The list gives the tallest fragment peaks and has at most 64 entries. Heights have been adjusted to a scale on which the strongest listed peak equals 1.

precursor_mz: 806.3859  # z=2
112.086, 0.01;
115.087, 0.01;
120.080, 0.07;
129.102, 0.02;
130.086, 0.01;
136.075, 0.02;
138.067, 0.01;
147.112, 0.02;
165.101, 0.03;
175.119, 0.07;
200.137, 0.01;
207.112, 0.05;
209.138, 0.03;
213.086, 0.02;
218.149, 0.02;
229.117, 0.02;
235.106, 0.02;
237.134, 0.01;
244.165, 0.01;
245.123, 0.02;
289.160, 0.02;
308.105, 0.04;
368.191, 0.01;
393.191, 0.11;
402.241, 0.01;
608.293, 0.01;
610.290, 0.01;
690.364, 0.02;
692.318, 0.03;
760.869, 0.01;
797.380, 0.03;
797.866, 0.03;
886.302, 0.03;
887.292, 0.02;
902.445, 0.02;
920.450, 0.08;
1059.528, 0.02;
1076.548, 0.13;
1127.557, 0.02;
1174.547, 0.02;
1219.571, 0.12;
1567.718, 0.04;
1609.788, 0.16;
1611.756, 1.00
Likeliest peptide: FC[Carbamidomethyl]LDRPLTTDMSR, 99%
Modified residues: carbamidomethylation on C2 | Molecular formula: C67H110N20O22S2 | Error: +1.7 ppm | Share of listed intensity explained: 73% | Cleavages seen: 6 of 12 | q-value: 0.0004 | Source protein: Splicing factor proline and glutamine rich (Sfpq, A0ABZ3NND6) | Organism: Rattus norvegicus | Measured neutral mass: 1610.757 Da | Stretches of unproven order: F1-C2, L3-D4, P6-L7, T8-D10, M11-S12
Ions assigned: 175.119 -> y1, 393.191 -> y3, 920.450 -> y8, 1076.548 -> y9, 308.105 -> b2, 692.318 -> b5, 902.445 -> b7, 1219.571 -> b10, 610.290 -> b10++, 245.123 -> y2-NH3, 1059.528 -> y9-NH3, 1174.547 -> y10-NH3, 797.380 -> prec-H2O++, 797.866 -> prec-NH3++, 1611.756 -> prec, 112.086 -> R-NH3 immonium, 120.080 -> F immonium

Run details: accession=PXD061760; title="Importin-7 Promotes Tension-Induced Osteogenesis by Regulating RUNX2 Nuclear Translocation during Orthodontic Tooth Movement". Sample organism: Rattus norvegicus. Sample details: material: bone marrow mesenchymal stem cells (lysate); pull-down: anti-IPO7 antibody; extract: immunoprecipitate. The digest was prepared with trypsin. The measurements were made on Q Exactive. Note that fragments of known charge are reported as if singly charged.